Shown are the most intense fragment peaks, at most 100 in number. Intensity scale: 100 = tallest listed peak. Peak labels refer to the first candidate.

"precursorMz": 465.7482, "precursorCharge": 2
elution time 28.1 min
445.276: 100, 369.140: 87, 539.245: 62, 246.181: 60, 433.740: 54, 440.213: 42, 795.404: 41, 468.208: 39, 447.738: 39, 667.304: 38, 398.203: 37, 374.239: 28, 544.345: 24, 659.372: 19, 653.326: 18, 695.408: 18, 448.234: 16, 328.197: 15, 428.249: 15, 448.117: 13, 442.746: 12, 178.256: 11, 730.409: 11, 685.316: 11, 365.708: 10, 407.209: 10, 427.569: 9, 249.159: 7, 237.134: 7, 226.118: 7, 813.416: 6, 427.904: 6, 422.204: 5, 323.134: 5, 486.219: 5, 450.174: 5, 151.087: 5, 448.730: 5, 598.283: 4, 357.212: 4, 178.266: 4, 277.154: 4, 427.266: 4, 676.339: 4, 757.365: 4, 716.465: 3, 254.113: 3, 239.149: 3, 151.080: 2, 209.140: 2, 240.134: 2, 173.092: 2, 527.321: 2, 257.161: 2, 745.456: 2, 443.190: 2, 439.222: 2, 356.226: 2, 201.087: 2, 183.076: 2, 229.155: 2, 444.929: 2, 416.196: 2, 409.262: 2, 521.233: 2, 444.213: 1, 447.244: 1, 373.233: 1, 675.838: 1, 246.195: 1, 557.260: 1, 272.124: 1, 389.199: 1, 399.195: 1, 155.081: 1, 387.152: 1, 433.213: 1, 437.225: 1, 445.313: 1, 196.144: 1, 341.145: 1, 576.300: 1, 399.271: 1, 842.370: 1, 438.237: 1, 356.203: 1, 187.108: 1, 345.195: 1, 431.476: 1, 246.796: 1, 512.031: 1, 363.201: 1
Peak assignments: y2 +KV 246.18, y3 +Q 374.24, y4 +A 445.28, y5 +V 544.35, y6 +D 659.37, y7 +A 730.41, y7++ 365.71, b2 +EA 201.09, b3 +A 272.12, b4 +D 387.15, b5 +V 486.22, b6 +A 557.26, b7 +Q 685.32, b8 +K 813.42, b8++ 407.21, y2-NH3 229.16, y3-H2O 356.23, y3-NH3 357.21, y4-H2O 427.27, y4-NH3 428.25, y5-NH3 527.32, b2-H2O 183.08, b3-H2O 254.11, b4-H2O 369.14, b5-H2O 468.21, b6-H2O 539.25, b7-H2O 667.30, b8-H2O 795.40, b8-H2O++ 398.20, a2 173.09, internal QK 257.16, internal AQK 328.20
Proposed sequence: EAADVAQKV
Est. probability: 0.99
Lower-ranked matches: none
Formula: C39H67N11O15; Precursor error: +0.0 ppm; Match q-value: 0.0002; Taxon: Homo sapiens; Observed mass: 929.482 Da; Residues whose order the peaks leave open: E1-A2

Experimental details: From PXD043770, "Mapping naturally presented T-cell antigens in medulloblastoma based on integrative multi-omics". Species of origin: Homo sapiens. Experimental condition: material: brain tumor tissue; clinical group: medulloblastoma; extract: HLA class I immunoprecipitation (W6/32). Digestion protocol: none (no protease). Measured on Orbitrap Fusion Lumos (CID).